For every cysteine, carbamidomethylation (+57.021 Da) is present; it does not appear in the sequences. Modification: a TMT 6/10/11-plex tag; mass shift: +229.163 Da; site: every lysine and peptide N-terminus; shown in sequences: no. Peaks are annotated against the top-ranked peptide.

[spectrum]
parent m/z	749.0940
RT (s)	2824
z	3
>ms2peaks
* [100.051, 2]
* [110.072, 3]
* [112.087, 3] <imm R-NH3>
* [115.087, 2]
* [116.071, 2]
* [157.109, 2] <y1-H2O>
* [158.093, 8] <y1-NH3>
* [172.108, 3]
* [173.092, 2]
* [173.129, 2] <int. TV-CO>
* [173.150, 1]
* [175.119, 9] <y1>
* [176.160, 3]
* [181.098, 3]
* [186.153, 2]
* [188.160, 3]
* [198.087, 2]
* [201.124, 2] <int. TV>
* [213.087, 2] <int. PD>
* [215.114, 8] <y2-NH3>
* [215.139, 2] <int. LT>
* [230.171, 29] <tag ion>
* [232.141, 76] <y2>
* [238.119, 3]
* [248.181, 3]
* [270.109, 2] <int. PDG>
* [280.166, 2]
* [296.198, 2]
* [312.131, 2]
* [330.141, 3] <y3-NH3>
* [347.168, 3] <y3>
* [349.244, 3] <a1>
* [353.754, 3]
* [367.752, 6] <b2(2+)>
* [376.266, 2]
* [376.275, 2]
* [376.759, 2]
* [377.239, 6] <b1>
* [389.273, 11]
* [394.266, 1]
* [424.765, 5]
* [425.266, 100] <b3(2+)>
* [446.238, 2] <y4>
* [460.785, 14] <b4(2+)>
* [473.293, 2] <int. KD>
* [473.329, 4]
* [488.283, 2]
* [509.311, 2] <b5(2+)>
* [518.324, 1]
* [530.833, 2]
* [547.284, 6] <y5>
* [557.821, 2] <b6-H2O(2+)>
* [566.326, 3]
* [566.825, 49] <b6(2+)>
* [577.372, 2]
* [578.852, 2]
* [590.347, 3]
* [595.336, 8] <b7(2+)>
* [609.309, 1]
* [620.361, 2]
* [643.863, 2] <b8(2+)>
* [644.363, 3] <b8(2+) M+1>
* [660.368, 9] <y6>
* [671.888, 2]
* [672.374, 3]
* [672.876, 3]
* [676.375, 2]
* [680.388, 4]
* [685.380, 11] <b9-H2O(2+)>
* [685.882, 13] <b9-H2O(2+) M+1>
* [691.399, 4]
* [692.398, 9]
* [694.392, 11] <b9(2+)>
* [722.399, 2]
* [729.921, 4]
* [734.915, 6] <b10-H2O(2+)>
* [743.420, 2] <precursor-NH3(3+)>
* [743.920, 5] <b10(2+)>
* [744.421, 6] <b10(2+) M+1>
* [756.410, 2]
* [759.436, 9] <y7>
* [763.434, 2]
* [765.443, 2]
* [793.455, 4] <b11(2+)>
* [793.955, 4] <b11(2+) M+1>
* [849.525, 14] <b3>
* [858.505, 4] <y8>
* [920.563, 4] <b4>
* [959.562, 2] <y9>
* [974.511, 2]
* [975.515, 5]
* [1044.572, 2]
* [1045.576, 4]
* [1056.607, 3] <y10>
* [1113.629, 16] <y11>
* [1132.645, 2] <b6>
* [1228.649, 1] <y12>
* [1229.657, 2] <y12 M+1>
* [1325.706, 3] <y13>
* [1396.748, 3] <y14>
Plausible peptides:
1. FKDAPDGPTVVLTVDGR (very strong)
PTMs: only the fixed ones | Theoretical neutral mass: 2244.2520 Da | Share of listed intensity explained: 78% | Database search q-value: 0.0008 | Observed mass: 2244.260 Da | Order not fixed by the main ion series: none

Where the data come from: Source organism: Mus musculus. Recorded for this sample: strain: C57BL/6 background; material: tibialis anterior muscle; health: mixed: healthy and Duchenne muscular dystrophy models; multiplexed genotypes: wild type, mdx, mdx52 (3 mice each); fraction: IEF fraction 36. Protease used: trypsin. Fragmentation was carried out by HCD, with Q Exactive as the instrument.